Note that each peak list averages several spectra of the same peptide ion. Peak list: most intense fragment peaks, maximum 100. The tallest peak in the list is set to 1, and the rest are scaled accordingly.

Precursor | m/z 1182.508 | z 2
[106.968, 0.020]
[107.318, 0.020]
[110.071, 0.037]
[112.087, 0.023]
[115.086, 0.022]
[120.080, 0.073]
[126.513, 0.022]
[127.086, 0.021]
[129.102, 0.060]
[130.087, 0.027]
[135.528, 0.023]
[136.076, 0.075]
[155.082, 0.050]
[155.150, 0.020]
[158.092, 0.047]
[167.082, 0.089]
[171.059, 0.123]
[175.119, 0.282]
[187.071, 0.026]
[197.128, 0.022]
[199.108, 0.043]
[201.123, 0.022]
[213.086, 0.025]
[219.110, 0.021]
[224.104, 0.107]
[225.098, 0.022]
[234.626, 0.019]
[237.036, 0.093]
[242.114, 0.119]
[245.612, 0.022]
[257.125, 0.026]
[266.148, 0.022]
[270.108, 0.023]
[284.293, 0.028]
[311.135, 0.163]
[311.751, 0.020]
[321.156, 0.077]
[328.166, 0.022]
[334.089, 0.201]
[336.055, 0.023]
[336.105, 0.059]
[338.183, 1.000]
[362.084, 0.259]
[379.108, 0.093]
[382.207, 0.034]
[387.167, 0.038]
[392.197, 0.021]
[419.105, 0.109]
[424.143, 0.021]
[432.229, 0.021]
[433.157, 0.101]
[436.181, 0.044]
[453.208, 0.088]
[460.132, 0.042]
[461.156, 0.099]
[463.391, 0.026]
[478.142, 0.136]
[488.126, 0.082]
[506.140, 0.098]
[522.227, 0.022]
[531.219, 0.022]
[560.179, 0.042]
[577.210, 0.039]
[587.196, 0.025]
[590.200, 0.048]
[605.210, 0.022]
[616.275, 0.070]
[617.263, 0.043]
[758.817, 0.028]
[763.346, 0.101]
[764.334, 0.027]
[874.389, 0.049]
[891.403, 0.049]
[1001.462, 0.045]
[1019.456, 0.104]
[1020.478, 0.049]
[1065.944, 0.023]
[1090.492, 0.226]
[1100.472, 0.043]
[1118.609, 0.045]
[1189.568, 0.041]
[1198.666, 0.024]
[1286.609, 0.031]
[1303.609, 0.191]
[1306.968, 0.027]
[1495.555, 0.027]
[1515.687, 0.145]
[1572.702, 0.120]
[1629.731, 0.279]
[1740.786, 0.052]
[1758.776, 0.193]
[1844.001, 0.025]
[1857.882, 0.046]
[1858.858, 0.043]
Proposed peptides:
- SGPC[+162.0528]VEGGPDNVAQQFYDYR 0.99
Formula: C101H146N26O38S
Monoisotopic mass: 2363.0012 Da
Matched intensity: 55%
Bonds covered: 15 of 19
Protein match: Uncharacterized lipoprotein YbjP (ybjP, P75818)
Location: 33-52
Stretches of unproven order: S1-P3, C4-V5, P9-D10
Interpreted peaks: 112.09 [immonium R-17]; 120.08 [immonium F]; 127.09 [internal-GP-28]; 136.08 [immonium Y]; 155.08 [internal-GP]; 158.09 [y1-17]; 175.12 [y1]; 187.07 [internal-EG]; 213.09 [internal-PD]; 224.10 [b3-18]; 242.11 [b3]; 257.13 [internal-QQ]; 270.11 [internal-GPD]; 311.14 [internal-FY]; 321.16 [y2-17]; 328.17 [internal-AQQ]; 338.18 [y2]; 436.18 [y3-17]; 453.21 [y3]; 616.28 [y4]; 763.35 [y5]; 891.40 [y6]; 1019.46 [y7]; 1090.49 [y8]; 1189.57 [y9]; 1303.61 [y10]; 1515.69 [y12]; 1572.70 [y13]; 1629.73 [y14]; 1758.78 [y15]

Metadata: Organism of origin: Escherichia coli. Ion dissociation was performed by HCD.